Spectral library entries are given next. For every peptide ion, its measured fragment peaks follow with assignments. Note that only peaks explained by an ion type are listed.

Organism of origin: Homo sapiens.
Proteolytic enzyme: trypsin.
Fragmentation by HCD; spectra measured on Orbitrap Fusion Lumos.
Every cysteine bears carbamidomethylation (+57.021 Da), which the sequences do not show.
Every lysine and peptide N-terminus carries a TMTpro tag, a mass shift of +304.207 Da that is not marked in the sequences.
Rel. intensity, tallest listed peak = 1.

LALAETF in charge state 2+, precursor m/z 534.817
- 120.08,0.318 "immonium F"
- 157.13,0.014 "int AL-CO"
- 166.09,0.321 "y1"
- 173.09,0.024 "int AE-CO"
- 185.13,0.010 "int AL"
- 201.09,0.076 "int AE"
- 203.10,0.019 "int ET-CO"
- 213.09,0.084 "int ET-H2O"
- 231.10,0.013 "int ET"
- 249.12,0.093 "y2-H2O"
- 267.13,0.331 "y2"
- 284.12,0.022 "int AET-H2O"
- 302.13,0.025 "int AET"
- 305.21,0.055 "cleaved tag"
- 378.17,0.024 "y3-H2O"
- 390.30,0.085 "a1"
- 418.30,0.334 "b1"
- 449.20,0.020 "y4-H2O"
- 461.34,0.026 "a2"
- 489.34,0.770 "b2"
- 525.81,0.018 "prec-H2O(2+)"
- 574.42,0.092 "a3"
- 602.42,1.000 "b3"
- 645.46,0.051 "a4"
- 673.46,0.754 "b4"
- 774.50,0.088 "a5"
- 802.50,0.490 "b5"
- 885.54,0.032 "b6-H2O"
- 903.55,0.026 "b6"
How sure: 99%

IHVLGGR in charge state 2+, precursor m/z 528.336
- 110.07,0.319 "immonium H"
- 158.09,0.119 "y1-NH3"
- 175.12,0.604 "y1"
- 272.13,0.235 "y3-NH3"
- 289.16,0.290 "y3"
- 305.21,0.281 "cleaved tag"
- 319.69,0.102 "y6(2+)"
- 350.22,0.189 "int HVL"
- 385.22,0.177 "y4-NH3"
- 390.30,0.325 "a1"
- 402.24,0.407 "y4"
- 412.77,0.160 "b5(2+)"
- 418.30,0.747 "b1"
- 501.31,0.303 "y5"
- 519.33,0.288 "prec-H2O(2+)"
- 519.82,0.245 "prec-NH3(2+)"
- 555.36,1.000 "b2"
- 621.35,0.271 "y6-NH3"
- 626.43,0.221 "a3"
- 638.37,0.836 "y6"
- 654.43,0.444 "b3"
- 767.51,0.201 "b4"
How sure: 90%
Runners-up: LHVLGGR, 5%

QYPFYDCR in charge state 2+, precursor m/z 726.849
- 136.08,0.039 "immonium Y"
- 158.09,0.020 "y1-NH3"
- 175.12,0.080 "y1"
- 217.13,0.022 "int PF-CO"
- 245.13,0.023 "int PF"
- 276.06,0.016 "int DC"
- 305.21,0.055 "cleaved tag"
- 318.12,0.088 "y2-NH3"
- 335.15,1.000 "y2"
- 405.28,0.049 "a1"
- 408.19,0.030 "int YPF"
- 433.15,0.036 "y3-NH3"
- 433.27,0.254 "b1"
- 450.18,0.034 "y3"
- 523.22,0.046 "int PFYD"
- 568.34,0.067 "a2"
- 596.21,0.024 "y4-NH3"
- 596.34,0.210 "b2"
- 613.24,0.023 "y4"
- 812.46,0.027 "a4"
- 840.33,0.061 "y6-NH3"
- 840.46,0.079 "b4"
- 857.36,0.163 "y6"
- 975.53,0.016 "a5"
- 1003.40,0.038 "y7-NH3"
- 1003.52,0.019 "b5"
- 1020.42,0.099 "y7"
- 1118.55,0.143 "b6"
How sure: 99%

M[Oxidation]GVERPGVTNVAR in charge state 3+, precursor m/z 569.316
- 158.09,0.017 "y1-NH3"
- 175.12,0.089 "y1"
- 305.21,0.014 "cleaved tag"
- 407.23,0.024 "y8(2+)"
- 447.24,0.017 "b5(2+)"
- 452.25,0.011 "b1"
- 485.28,0.037 "y9(2+)"
- 544.34,0.020 "b3-CH4SO"
- 547.98,1.000 "prec-CH4SO(3+)"
- 560.31,0.019 "y5"
- 627.85,0.054 "y12(2+)"
- 673.38,0.016 "b4-CH4SO"
- 681.36,0.031 "b10(2+)"
- 716.40,0.023 "y7"
- 730.90,0.015 "b11(2+)"
- 757.41,0.017 "b12-H2O(2+)"
- 757.91,0.018 "b12-H2O(2+) M+1"
- 813.46,0.146 "y8"
How sure: 99%